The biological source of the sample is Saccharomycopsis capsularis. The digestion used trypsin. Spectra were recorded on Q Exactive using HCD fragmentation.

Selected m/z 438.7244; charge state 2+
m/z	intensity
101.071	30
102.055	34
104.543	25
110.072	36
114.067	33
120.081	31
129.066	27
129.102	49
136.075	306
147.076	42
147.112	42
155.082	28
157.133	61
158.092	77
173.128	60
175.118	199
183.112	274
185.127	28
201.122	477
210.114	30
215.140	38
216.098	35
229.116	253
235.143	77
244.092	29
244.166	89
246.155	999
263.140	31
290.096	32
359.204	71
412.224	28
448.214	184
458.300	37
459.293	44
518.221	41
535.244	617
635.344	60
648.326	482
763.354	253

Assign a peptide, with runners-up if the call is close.
LDISSDAR - 99%

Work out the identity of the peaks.
246.155 y(2); 535.244 y(5); 648.326 y(6); 201.122 a(2); 229.116 b(2); 763.354 y(7); 175.118 y(1); 448.214 y(4); 158.092 y(1)-17; 518.221 y(5)-17; 216.098 y(4)-17^2+; 290.096 internal SSD